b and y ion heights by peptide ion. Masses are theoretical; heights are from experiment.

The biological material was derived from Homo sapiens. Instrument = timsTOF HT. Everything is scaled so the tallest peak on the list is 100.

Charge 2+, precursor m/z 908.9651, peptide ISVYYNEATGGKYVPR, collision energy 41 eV
272.1717	71	y(2)
371.2401	65	y(3)
463.2551	83	b(4)
534.3035	100	y(4)
719.4199	94	y(6)
776.4413	46	y(7)
877.4890	73	y(8)
1077.5687	94	y(10)
1191.6117	69	y(11)
1354.6750	55	y(12)
1517.7383	27	y(13)

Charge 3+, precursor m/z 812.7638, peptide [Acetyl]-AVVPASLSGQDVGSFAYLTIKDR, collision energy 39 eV
418.2408	61	y(3)
531.3250	81	y(4)
632.3726	76	y(5)
635.8431	73	y(11) 2+
745.4567	83	y(6)
806.9201	92	y(14) 2+
835.4308	22	y(15) 2+
878.9468	87	y(16) 2+
935.4889	74	y(17) 2+
979.5571	49	y(8)
1014.5234	36	y(19) 2+
1063.0498	72	y(20) 2+
1112.5841	76	y(21) 2+
1270.6790	100	y(11)

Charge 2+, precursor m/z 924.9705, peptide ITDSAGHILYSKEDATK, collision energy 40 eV
545.2566	36	b(6)
682.3155	100	b(7)
778.3941	44	y(7)
1054.5415	32	y(9)
1304.6844	52	y(11)
1361.7059	22	y(12)